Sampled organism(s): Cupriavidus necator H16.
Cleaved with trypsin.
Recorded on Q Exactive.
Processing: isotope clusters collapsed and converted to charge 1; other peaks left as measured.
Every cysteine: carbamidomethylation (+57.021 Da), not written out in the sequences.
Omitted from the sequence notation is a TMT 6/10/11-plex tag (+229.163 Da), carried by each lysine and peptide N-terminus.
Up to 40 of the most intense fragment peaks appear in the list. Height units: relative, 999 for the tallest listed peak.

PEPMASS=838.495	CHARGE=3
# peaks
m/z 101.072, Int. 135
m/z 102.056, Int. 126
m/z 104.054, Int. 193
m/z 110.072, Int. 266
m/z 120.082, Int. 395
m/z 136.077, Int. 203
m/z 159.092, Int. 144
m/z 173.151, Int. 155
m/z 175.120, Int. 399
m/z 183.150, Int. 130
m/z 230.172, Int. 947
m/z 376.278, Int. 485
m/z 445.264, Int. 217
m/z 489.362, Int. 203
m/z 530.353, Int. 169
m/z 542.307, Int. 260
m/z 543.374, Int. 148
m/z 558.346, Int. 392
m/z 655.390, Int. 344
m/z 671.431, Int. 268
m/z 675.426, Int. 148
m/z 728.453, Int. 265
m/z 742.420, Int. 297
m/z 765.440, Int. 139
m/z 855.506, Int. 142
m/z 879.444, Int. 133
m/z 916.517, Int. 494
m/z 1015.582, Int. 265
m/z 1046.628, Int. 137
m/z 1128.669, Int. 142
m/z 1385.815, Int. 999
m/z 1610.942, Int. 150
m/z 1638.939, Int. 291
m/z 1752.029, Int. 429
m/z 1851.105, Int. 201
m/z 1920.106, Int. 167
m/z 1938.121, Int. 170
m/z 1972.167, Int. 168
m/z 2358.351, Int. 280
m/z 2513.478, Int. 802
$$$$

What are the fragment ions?
E immonium = 102.056 | M immonium = 104.054 | F immonium = 120.082 | y1 = 175.120 | intact tag = 230.172 | b2 = 445.264 | a3 = 530.353 | y5 = 542.307 | b3 = 558.346 | b4 = 671.431 | b5 = 728.453 | b7 = 916.517 | b8 = 1015.582 | y7 = 1046.628 | b9 = 1128.669 | y10 = 1385.815 | y16-H2O = 1938.121 | b14 = 1972.167 | p = 2513.478

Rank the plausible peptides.
TNLIGMGVLPLEFKPGVNR
Est. probability: 99%
Other candidates: none in contention

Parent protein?
Aconitate hydratase A (acnM, Q937N8), residues 779 to 797; number of other genes with the same peptide: 3.

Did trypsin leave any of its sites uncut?
No.

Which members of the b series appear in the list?
b2, b3, b4, b5, b7, b8, b9 and b14.